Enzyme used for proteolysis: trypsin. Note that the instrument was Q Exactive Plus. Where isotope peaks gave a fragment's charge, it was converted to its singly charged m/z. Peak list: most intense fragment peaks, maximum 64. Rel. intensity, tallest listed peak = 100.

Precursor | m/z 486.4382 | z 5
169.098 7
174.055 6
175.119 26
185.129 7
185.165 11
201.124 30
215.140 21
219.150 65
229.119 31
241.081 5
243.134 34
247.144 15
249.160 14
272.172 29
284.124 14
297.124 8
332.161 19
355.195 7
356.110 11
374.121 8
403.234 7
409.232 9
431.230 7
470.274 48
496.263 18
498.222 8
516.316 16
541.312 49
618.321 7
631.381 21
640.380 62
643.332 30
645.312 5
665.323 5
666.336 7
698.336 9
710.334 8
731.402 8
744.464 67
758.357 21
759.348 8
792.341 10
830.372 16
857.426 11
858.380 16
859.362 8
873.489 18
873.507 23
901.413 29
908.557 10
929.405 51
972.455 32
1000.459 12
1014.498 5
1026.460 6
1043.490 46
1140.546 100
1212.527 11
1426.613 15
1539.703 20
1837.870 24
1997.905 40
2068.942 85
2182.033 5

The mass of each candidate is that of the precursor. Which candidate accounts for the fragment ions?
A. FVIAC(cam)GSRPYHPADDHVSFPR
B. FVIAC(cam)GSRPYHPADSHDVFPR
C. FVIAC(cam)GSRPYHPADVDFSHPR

FVIAC(cam)GSRPYHPADVDFSHPR (C). In terms of matched b and y ions, the counts are 11 for A, 11 for B and 15 for C.

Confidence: 99%
Matched peaks:
169.098	int PA
175.119	y1
185.129	int IA
219.150	a2
247.144	b2
272.172	y2
284.124	int PAD
409.232	y3
496.263	y4
498.222	int PADVD
643.332	y5
758.357	y6
857.426	y7
972.455	y8
1026.460	y9-17
1043.490	y9
1140.546	y10
1837.870	y16
1997.905	y17
2068.942	y18
2182.033	y19